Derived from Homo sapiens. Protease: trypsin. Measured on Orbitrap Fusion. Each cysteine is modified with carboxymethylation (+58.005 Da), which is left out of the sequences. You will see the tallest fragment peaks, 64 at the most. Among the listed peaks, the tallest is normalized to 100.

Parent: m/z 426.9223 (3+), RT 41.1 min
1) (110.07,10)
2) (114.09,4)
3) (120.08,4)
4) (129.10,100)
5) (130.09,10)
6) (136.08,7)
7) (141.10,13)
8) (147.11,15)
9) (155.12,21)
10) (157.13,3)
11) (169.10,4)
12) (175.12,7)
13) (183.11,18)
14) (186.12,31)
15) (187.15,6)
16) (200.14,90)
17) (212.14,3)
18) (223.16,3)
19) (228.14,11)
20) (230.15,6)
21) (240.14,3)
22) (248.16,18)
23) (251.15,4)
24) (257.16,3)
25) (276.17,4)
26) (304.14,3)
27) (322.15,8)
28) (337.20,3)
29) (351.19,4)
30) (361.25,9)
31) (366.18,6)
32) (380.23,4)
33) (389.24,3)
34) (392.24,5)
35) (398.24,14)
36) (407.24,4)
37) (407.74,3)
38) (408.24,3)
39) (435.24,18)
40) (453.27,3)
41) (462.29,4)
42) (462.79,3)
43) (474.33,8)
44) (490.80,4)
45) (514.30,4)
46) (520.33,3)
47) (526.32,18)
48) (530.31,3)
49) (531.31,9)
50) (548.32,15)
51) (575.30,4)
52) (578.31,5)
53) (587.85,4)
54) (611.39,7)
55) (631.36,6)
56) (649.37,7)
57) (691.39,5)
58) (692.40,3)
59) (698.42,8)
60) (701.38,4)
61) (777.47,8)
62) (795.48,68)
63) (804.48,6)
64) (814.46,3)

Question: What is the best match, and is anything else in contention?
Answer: NIAGKPSHLLTK
Match confidence: firm

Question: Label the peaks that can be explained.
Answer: 110.07 -> imm. H, 129.10 -> y1-H2O+, 130.09 -> y1-NH3+, 147.11 -> y1+, 186.12 -> internal GK, 200.14 -> a2+, 223.16 -> internal HL-CO, 228.14 -> b2+, 230.15 -> y2-H2O+, 248.16 -> y2+, 251.15 -> internal HL, 257.16 -> internal AGK, 304.14 -> internal PSH-H2O, 322.15 -> internal PSH, 361.25 -> y3+, 389.24 -> y7-H2O++, 398.24 -> y7++, 435.24 -> internal PSHL, 462.29 -> y8++, 474.33 -> y4+, 490.80 -> y9++, 526.32 -> y10++, 548.32 -> internal PSHLL, 611.39 -> y5+, 649.37 -> internal PSHLLT, 698.42 -> y6+, 777.47 -> y7-H2O+, 795.48 -> y7+

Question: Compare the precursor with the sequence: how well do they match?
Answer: The calculated m/z is 426.9225, so the error is -0.4 ppm.

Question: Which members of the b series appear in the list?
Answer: b2.

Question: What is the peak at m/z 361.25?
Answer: You are looking at y3+ at m/z 361.25, which corresponds to the last 3 residues (LTK), charge 1+.

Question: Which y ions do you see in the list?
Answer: y1, y2, y3, y4, y5, y6, y7, y8, y9 and y10.